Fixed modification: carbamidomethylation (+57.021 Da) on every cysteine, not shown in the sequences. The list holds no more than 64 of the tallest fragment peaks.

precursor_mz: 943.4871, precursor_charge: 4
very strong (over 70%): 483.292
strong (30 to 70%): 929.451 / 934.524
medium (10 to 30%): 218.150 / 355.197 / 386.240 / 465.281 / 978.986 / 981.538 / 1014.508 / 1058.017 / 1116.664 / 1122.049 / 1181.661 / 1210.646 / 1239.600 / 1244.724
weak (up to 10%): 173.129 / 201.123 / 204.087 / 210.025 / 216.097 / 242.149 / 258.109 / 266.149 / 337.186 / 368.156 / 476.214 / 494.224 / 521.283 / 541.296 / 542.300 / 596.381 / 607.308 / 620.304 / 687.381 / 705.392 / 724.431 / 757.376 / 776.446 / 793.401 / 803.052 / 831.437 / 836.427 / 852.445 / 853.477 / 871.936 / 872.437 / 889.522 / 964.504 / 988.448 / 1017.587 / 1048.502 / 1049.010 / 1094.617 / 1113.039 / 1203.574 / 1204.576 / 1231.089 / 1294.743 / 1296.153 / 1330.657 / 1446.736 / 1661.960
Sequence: KSQLGQDVNDRITESADVASQYAISLQEQLPPAAK, low; or KSQLGQDVNDRITESADVASQYAISIQEQLPPAAK, low
Leucine and isoleucine cannot be told apart here.
Observed mass: 3769.919 Da
Peak identities (first sequence): 201.123 -> y2-NH3, 216.097 -> int. SQ, 218.150 -> y2, 242.149 -> y5(2+), 258.109 -> int. QE, 266.149 -> int. PPA, 337.186 -> int. PPAA, 386.240 -> y4, 483.292 -> y5, 596.381 -> y6, 724.431 -> y7, 757.376 -> b7, 836.427 -> b15(2+), 853.477 -> y8, 871.936 -> b16(2+), 872.437 -> b16(2+)+i, 929.451 -> b17(2+), 964.504 -> y9-NH3, 978.986 -> b18(2+), 981.538 -> y9, 1014.508 -> b19(2+), 1049.010 -> b20-H2O(2+), 1058.017 -> b20(2+), 1094.617 -> y10, 1113.039 -> b21-H2O(2+), 1122.049 -> b21(2+), 1181.661 -> y11, 1203.574 -> b22(2+), 1294.743 -> y12, 1330.657 -> b25-NH3(2+)

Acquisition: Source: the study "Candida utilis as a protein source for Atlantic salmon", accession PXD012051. This sample is of Salmo salar origin. Protein cleavage by trypsin. Acquisition instrument: Q Exactive.